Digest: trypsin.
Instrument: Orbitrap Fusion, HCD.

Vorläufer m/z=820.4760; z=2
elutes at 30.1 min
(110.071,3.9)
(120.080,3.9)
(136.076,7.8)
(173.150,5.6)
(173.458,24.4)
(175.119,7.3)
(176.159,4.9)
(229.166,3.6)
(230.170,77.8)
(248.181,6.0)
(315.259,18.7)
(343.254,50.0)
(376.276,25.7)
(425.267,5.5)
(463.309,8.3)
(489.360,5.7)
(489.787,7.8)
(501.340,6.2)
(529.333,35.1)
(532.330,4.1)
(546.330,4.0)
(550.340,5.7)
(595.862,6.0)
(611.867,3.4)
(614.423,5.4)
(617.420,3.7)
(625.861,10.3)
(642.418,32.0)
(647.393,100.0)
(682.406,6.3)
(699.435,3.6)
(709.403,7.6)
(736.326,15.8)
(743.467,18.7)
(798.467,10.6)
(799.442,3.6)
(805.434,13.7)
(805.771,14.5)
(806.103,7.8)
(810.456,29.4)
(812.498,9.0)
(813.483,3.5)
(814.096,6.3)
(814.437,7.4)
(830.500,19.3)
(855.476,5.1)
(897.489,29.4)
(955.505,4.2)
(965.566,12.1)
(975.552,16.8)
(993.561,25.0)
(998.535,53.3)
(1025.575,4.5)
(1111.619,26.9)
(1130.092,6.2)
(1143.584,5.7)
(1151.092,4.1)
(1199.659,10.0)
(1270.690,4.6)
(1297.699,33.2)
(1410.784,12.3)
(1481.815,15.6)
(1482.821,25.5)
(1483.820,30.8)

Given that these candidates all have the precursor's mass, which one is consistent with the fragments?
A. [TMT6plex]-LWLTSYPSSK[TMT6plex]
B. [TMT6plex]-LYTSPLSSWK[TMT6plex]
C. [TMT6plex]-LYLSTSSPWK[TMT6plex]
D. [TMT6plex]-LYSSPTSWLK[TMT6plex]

Chosen: A ([TMT6plex]-LWLTSYPSSK[TMT6plex]). How many b and y ions does each candidate match? 15 for A, 3 for B, 3 for C and 4 for D.

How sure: 99%
Fragment assignments: 376.28 y1; 463.31 y2; 550.34 y3; 647.39 y4; 810.46 y5; 897.49 y6; 998.54 y7; 1111.62 y8; 1297.70 y9; 343.25 b1; 529.33 b2; 642.42 b3; 743.47 b4; 830.50 b5; 993.56 b6; 532.33 y3-H2O; 975.55 b6-H2O; 315.26 a1; 501.34 a2; 614.42 a3; 965.57 a6; 136.08 Imm-Y; 230.17 cleaved tag